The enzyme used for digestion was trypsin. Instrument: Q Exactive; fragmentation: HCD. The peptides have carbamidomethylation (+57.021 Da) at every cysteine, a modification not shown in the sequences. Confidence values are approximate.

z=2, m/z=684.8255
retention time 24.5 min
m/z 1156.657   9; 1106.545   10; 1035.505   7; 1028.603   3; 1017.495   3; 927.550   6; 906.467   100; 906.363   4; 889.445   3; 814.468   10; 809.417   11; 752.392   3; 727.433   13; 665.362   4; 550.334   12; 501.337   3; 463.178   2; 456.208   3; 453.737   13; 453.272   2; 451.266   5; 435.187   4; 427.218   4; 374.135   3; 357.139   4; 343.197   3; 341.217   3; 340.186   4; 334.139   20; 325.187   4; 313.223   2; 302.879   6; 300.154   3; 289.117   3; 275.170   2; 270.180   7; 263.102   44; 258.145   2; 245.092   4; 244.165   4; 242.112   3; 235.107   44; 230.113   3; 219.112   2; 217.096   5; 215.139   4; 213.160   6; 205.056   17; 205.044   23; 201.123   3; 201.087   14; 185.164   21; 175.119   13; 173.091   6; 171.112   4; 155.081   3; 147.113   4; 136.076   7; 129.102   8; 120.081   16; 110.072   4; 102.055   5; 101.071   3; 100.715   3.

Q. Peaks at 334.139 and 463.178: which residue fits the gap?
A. The peaks are 129.039 apart, matching glutamate (E) with residue mass 129.043.

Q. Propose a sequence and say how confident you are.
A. N[Deamidated]FAEPGSDVYLR
Estimated confidence: confident

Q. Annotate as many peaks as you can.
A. immonium E at 102.055; immonium F at 120.081; immonium Y at 136.076; PG internal at 155.081; AE-CO internal at 173.091; y_1 at 175.119; AE internal at 201.087; FA internal at 219.112; a_2 at 235.107; PGS internal at 242.112; b_2-H2O at 245.092; b_2 at 263.102; b_3 at 334.139; PGSD internal at 357.139; a_4 at 435.187; y_3 at 451.266; y_8^2+ at 453.737; PGSDV internal at 456.208; b_4 at 463.178; y_4 at 550.334; y_5 at 665.362; y_6 at 752.392; y_7 at 809.417; y_8-NH3 at 889.445; y_8 at 906.467; y_9-H2O at 1017.495; y_9 at 1035.505; y_10 at 1106.545

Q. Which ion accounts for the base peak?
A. The peak at m/z 906.467 is assigned to y_8, which represents the last 8 residues (PGSDVYLR), charge 1+.